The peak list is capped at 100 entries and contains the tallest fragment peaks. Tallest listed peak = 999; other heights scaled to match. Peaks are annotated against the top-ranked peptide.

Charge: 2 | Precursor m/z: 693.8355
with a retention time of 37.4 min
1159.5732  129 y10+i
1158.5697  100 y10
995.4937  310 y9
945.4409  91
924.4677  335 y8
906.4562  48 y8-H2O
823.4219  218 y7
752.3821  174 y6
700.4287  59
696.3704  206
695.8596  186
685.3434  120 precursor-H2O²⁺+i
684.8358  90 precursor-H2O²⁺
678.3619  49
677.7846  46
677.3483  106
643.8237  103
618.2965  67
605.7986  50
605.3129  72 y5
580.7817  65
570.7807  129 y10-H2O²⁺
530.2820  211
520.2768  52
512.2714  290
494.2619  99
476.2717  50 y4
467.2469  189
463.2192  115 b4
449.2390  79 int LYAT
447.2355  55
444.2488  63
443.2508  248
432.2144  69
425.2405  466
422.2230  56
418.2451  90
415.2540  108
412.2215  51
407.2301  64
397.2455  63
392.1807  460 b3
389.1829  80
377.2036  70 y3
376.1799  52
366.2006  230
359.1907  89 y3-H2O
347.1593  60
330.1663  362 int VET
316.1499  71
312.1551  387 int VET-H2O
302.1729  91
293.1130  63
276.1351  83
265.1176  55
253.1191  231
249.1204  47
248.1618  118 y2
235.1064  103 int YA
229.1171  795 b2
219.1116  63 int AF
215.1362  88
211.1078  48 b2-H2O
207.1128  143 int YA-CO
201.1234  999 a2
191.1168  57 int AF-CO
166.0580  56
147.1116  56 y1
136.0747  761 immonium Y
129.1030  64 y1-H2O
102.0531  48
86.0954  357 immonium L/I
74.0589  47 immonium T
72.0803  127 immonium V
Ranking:
1. DLYATAFEVETK: 99%
Modified residues: none | Calculated mass: 1385.6715 Da | Precursor mass error: -10.8 ppm | Share of listed intensity explained: 61% | Backbone bonds with an ion: 10 of 11 | Precursor neutral mass: 1385.656 Da | Stretches of unproven order: D1-L2

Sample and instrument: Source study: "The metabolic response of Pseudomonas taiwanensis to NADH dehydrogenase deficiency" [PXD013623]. The sample under study is from Pseudomonas taiwanensis. Experimental condition: strain: VLB120; material: cells. Protease: trypsin. Instrument of acquisition: 6550 iFunnel Q-TOF LC/MS.